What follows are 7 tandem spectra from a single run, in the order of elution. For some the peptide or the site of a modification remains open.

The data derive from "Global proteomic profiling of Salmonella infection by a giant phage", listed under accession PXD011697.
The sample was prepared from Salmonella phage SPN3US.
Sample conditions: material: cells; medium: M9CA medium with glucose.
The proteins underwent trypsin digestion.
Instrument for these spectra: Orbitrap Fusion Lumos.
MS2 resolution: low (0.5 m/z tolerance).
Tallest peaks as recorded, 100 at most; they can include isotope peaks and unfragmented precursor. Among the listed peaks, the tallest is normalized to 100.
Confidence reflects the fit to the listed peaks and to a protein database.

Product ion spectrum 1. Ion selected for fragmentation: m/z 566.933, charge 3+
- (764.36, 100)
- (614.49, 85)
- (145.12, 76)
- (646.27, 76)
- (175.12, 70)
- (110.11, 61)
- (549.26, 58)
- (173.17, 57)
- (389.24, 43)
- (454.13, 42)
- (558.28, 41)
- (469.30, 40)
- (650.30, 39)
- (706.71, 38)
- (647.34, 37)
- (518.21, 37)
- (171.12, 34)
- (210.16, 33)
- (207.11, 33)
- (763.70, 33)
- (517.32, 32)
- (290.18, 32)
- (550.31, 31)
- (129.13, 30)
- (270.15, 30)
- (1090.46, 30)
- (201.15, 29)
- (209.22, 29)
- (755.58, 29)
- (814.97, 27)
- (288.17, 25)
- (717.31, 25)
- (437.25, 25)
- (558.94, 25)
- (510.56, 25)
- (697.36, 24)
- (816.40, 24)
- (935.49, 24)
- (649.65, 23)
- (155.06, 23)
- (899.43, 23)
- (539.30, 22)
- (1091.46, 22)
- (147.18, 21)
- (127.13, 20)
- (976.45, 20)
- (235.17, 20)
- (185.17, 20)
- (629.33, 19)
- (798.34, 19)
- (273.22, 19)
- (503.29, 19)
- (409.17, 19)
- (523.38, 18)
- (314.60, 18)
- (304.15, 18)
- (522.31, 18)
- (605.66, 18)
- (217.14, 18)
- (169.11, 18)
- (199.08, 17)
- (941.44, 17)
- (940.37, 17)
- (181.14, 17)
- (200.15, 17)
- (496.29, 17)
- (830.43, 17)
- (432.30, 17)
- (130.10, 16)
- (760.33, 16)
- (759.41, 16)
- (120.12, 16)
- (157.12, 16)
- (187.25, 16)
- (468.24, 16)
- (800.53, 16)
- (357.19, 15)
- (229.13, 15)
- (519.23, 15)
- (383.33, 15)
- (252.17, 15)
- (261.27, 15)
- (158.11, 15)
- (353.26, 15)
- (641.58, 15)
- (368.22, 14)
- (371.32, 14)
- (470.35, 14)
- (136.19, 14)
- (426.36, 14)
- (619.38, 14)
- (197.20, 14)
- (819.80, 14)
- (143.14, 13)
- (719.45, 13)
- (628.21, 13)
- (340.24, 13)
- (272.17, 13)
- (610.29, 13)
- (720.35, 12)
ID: ATDIAHNC[Carbamidomethyl]GLQQ[Deamidated]VDR
Assignment confidence: high
Next best: ATDIAHNC[Carbamidomethyl]GLQ[Deamidated]QVDR [very low]
These differ only in where the modification sits.
Bond coverage: 12 of 14; Stretches of unproven order: A1-T2, I4-A5
Fragment assignments (best match): 110.11 = Imm-H, 145.12 = a2+, 155.06 = b2-H2O+, 157.12 = y1-H2O+, 173.17 = b2+, 175.12 = y1+, 270.15 = b3-H2O+, 272.17 = y2-H2O+, 288.17 = b3+, 290.18 = y2+, 389.24 = y3+, 518.21 = y4+, 519.23 = y4+ isotope, 614.49 = y10++, 629.33 = y5-NH3+, 646.27 = y5+, 647.34 = y5+ isotope, 706.71 = y12++, 759.41 = y6+, 763.70 = y13++, 816.40 = y7+, 940.37 = b9+, 976.45 = y8+, 1090.46 = y9+, 1091.46 = y9+ isotope

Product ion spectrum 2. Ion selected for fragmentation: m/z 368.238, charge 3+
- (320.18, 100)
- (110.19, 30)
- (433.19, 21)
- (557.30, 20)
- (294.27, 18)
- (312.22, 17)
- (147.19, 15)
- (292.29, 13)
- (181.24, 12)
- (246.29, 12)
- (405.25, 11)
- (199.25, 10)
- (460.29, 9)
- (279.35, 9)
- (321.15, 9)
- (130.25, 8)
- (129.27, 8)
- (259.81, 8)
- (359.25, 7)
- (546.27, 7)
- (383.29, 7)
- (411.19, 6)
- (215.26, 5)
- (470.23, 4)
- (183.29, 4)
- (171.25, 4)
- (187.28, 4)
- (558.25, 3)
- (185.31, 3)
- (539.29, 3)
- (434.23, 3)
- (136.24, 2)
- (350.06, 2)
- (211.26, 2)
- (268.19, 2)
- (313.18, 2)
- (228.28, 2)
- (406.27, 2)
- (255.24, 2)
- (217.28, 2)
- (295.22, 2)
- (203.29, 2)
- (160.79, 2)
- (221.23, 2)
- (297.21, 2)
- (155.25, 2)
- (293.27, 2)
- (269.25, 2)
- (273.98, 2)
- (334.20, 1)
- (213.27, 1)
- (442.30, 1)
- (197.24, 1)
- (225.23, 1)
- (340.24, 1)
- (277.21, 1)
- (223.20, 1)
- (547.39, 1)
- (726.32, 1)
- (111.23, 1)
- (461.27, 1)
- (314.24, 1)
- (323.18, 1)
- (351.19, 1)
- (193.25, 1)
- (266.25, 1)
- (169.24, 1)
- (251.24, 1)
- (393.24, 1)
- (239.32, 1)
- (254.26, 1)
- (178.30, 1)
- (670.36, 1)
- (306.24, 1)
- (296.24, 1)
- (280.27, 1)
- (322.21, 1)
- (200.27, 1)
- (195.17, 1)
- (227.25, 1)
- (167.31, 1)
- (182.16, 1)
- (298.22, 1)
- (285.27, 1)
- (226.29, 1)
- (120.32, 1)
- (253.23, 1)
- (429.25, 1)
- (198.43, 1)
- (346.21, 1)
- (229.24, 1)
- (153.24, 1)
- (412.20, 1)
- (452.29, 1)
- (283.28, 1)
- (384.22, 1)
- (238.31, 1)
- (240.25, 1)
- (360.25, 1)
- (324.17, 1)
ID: [Delta:H(2)C(2)]-VGHILPTLVK
Assignment confidence: high
Bond coverage: 8 of 9; Species: Salmonella phage; Stretches of unproven order: V1-G2
Fragment assignments: 110.19 = Imm-H, 147.19 = y1+, 183.29 = b2+, 246.29 = y2+, 279.35 = y5++, 292.29 = a3+, 320.18 = b3+, 359.25 = y3+, 360.25 = y3+ isotope, 405.25 = a4+, 433.19 = b4+, 434.23 = b4+ isotope, 460.29 = y4+, 461.27 = y4+ isotope, 546.27 = b5+, 547.39 = b5+ isotope, 557.30 = y5+, 558.25 = y5+ isotope

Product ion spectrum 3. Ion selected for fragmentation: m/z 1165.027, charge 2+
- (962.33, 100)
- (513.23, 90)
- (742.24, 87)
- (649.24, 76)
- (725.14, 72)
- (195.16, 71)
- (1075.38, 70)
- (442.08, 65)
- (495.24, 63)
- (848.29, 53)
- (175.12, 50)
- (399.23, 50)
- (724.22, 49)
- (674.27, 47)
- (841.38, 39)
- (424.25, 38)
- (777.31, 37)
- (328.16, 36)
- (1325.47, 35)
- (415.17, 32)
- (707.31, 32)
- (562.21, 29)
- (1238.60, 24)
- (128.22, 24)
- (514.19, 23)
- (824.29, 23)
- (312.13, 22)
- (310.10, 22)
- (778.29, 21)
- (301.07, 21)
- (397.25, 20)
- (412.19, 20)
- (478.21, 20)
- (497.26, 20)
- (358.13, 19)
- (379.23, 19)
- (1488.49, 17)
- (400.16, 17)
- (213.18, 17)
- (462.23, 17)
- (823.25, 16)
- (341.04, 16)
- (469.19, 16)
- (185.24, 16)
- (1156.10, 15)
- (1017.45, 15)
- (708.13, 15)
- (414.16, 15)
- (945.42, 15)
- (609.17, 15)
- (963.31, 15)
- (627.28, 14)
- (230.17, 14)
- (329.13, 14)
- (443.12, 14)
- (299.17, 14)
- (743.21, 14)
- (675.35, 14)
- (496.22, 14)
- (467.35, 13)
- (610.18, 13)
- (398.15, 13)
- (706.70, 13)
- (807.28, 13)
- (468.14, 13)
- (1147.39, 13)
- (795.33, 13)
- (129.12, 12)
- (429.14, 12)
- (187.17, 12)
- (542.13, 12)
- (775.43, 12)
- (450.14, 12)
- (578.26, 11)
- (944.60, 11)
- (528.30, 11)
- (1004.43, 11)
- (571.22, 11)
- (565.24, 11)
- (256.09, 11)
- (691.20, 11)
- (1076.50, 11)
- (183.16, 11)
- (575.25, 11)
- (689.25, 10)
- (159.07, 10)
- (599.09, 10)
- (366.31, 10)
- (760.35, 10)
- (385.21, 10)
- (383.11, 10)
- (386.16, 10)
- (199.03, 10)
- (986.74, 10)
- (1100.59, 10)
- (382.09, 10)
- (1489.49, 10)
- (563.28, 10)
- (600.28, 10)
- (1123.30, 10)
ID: [Acetyl]-LGDNANDVYSYLNAQSYSHR
Assignment confidence: low
Fragment assignments: 175.12 = y1+, 195.16 = b2-H2O+, 213.18 = b2+, 310.10 = b3-H2O+, 312.13 = y2+, 328.16 = b3+, 382.09 = y3-NH3+, 399.23 = y3+, 400.16 = y3+ isotope, 414.16 = a4+, 424.25 = b4-H2O+, 442.08 = b4+, 443.12 = b4+ isotope, 495.24 = b5-H2O+, 513.23 = b5+, 514.19 = b5+ isotope, 562.21 = y4+, 563.28 = y4+ isotope, 609.17 = b6-H2O+, 627.28 = b6+, 649.24 = y5+, 724.22 = b7-H2O+, 725.14 = b7-NH3+, 742.24 = b7+, 743.21 = b7+ isotope, 760.35 = y6-NH3+, 777.31 = y6+, 778.29 = y6+ isotope, 823.25 = b8-H2O+, 824.29 = b8-NH3+, 841.38 = b8+, 848.29 = y7+, 944.60 = y16++, 945.42 = y8-NH3+, 962.33 = y8+, 963.31 = y8+ isotope, 1004.43 = b9+, 1075.38 = y9+, 1076.50 = y9+ isotope, 1156.10 = precursor-H2O++, 1238.60 = y10+, 1325.47 = y11+, 1488.49 = y12+, 1489.49 = y12+ isotope

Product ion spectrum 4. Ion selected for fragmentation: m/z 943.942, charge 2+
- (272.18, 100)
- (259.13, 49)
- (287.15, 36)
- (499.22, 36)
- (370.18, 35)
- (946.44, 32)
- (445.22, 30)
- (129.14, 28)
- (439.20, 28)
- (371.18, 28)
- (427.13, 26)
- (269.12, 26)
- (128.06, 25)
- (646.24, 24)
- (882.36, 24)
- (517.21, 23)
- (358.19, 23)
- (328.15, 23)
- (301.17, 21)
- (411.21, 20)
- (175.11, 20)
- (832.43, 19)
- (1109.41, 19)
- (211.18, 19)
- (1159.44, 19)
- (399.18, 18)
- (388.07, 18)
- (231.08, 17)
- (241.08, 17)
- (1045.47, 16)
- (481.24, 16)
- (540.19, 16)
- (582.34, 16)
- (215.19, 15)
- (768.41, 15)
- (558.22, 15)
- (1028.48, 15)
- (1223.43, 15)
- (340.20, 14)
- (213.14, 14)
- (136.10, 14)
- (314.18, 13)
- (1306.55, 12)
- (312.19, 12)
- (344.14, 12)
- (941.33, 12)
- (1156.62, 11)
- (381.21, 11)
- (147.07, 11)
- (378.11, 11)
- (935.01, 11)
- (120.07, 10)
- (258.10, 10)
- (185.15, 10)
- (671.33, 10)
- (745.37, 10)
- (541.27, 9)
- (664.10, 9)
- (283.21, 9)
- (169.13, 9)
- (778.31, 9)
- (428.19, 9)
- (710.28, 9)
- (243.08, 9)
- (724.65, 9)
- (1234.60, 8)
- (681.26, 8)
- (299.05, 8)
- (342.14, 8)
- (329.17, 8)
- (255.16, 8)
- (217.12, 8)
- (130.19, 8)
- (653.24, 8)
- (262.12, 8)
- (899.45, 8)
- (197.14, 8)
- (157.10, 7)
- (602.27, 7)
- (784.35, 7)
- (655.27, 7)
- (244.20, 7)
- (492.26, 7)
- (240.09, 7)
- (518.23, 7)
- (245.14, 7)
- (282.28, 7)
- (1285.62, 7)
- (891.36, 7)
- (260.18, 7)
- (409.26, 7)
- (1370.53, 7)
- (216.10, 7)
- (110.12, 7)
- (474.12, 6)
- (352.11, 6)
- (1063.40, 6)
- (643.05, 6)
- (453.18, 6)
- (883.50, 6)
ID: [Acetyl]-LMTEFNYNSVM[Oxidation]QVPR
Assignment confidence: high
Bond coverage: 11 of 14; Stretches of unproven order: L1-M2, F5-N6, V10-M11
Fragment assignments: 120.07 = Imm-F, 128.06 = a1+, 136.10 = Imm-Y, 157.10 = y1-H2O+, 175.11 = y1+, 255.16 = y2-NH3+, 259.13 = a2+, 269.12 = b2-H2O+, 272.18 = y2+, 287.15 = b2+, 370.18 = b3-H2O+, 371.18 = y3+, 388.07 = b3+, 481.24 = y4-H2O+, 499.22 = y4+, 517.21 = b4+, 518.23 = b4+ isotope, 646.24 = b5-H2O+ or y5+, 745.37 = y6+, 778.31 = b6+, 832.43 = y7+, 935.01 = precursor-H2O++, 941.33 = b7+, 946.44 = y8+, 1109.41 = y9+, 1223.43 = y10+ or b10-H2O+

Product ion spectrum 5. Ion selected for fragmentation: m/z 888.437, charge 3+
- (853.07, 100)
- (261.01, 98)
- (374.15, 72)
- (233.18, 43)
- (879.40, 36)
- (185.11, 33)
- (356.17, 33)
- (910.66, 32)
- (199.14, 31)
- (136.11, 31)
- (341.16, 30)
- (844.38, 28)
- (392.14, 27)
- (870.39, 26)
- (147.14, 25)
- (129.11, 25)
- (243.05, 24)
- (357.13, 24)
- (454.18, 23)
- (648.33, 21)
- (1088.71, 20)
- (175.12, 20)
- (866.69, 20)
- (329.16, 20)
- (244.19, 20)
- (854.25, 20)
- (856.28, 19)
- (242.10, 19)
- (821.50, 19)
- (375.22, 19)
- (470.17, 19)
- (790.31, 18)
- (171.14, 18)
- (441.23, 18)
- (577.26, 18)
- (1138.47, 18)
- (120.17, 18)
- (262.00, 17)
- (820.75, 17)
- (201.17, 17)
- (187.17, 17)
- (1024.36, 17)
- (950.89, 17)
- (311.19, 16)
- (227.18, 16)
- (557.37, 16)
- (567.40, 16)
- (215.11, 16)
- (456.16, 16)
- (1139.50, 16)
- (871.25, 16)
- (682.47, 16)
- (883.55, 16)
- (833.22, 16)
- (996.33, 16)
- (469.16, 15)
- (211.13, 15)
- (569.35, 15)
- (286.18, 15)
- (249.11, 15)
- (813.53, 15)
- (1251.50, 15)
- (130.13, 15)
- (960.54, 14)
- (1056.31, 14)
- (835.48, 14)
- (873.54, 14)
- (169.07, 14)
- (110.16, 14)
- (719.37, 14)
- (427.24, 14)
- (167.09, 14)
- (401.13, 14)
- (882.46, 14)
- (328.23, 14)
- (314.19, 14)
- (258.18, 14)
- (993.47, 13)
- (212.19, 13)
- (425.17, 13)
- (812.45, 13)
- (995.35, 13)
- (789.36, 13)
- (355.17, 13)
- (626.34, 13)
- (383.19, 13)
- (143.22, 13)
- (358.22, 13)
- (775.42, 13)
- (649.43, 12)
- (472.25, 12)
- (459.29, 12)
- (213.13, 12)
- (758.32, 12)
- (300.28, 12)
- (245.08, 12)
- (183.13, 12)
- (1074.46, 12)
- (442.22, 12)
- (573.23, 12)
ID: EMLIADGIDPNELLNSM[Oxidation]AAAK[Carboxymethyl]SGTK
Assignment confidence: moderate
Fragment assignments: 129.11 = y1-H2O+, 147.14 = y1+, 233.18 = a2+, 243.05 = b2-H2O+, 261.01 = b2+, 356.17 = b3-H2O+, 374.15 = b3+, 375.22 = b3+ isotope, 392.14 = y4+, 469.16 = b4-H2O+, 853.07 = y16++, 910.66 = y17++

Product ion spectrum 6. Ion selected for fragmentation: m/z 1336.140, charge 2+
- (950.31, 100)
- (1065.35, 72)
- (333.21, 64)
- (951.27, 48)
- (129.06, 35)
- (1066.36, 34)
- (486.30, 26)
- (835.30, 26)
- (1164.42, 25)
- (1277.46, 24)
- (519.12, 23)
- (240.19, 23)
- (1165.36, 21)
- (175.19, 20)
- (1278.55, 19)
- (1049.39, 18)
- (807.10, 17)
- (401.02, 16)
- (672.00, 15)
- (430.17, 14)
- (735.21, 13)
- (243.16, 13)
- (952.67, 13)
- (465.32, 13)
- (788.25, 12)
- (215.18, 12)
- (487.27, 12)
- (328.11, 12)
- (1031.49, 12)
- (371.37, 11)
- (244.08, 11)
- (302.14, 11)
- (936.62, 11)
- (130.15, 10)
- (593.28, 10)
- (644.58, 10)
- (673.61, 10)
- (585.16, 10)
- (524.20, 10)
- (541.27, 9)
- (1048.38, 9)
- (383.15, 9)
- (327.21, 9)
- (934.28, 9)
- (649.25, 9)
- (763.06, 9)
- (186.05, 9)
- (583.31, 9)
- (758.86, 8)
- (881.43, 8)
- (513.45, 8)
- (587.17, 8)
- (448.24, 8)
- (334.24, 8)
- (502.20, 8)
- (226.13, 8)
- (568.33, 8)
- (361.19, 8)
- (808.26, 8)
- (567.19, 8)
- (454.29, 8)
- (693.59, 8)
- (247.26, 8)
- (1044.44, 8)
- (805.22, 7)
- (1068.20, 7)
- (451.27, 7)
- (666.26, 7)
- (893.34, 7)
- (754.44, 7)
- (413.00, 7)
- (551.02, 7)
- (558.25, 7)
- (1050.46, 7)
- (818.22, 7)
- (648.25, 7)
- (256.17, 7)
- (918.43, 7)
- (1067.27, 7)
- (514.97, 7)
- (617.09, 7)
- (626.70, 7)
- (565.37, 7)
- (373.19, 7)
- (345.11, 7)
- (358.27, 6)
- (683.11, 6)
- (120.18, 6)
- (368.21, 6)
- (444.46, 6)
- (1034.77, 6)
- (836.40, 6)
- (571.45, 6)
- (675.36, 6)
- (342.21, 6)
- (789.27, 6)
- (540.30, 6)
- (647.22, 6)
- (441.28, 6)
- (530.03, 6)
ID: IEKDWYTLMNVIVN[Deamidated]GSASEADSAR picked at isotope +1
Assignment confidence: high
Bond coverage: 13 of 23; Stretches of unproven order: I1-E2, K3-D4, W5-Y6, T7-L8, M9-I12, S16-A17, S22-R24
Fragment assignments: 215.18 = a2+, 243.16 = b2+, 333.21 = y3+, 448.24 = y4+, 486.30 = b4+, 487.27 = b4+ isotope, 519.12 = y5+, 648.25 = y6+, 735.21 = y7+, 788.25 = y8-H2O+, 818.22 = b6-NH3+, 835.30 = b6+, 836.40 = b6+ isotope, 893.34 = y9+, 950.31 = y10+, 951.27 = y10+ isotope, 1031.49 = b8-H2O+, 1049.39 = b8+, 1050.46 = b8+ isotope, 1065.35 = y11+, 1066.36 = y11+ isotope, 1164.42 = y12+, 1165.36 = y12+ isotope, 1277.46 = y13+ or b10-NH3+

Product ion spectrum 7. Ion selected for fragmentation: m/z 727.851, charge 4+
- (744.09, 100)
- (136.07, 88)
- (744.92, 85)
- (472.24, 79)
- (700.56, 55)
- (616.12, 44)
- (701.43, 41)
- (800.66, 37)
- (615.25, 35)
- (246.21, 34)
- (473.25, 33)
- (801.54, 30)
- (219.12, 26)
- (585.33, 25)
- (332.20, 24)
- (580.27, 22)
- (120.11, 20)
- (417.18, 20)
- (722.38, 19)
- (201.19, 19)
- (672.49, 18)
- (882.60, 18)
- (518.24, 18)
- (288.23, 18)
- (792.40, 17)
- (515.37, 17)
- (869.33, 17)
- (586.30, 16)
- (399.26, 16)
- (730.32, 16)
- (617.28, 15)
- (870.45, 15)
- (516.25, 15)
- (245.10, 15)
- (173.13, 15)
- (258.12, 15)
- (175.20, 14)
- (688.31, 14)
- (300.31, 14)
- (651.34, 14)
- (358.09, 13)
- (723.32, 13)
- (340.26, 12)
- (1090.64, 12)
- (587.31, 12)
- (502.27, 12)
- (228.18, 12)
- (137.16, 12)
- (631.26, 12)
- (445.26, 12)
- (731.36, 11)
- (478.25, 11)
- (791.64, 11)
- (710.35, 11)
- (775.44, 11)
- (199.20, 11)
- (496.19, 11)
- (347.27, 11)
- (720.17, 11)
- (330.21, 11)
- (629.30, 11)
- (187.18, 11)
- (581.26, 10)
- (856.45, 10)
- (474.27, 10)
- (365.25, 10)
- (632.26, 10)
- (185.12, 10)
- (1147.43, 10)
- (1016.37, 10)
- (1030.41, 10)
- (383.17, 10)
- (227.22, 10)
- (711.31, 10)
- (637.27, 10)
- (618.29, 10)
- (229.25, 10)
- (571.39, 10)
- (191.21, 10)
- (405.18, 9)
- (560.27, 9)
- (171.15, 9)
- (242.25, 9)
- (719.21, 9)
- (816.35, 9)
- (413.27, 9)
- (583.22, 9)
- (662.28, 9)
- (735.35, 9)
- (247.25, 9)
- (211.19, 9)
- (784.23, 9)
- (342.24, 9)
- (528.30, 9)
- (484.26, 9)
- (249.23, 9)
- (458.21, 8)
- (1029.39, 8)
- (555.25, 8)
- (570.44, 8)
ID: FAIIDAVN[Deamidated]GDEYLSGLAEC[Carbamidomethyl]FHLPEAR
Assignment confidence: moderate
Fragment assignments: 120.11 = Imm-F, 136.07 = Imm-Y, 175.20 = y1+, 219.12 = b2+, 228.18 = y2-H2O+, 246.21 = y2+, 332.20 = b3+, 445.26 = b4+, 472.24 = y4+, 473.25 = y4+ isotope, 560.27 = b5+, 585.33 = y5+, 615.25 = y10++, 700.56 = y12++, 722.38 = y6+, 730.32 = b7+, 744.09 = y13++, 800.66 = y14++, 1029.39 = y8+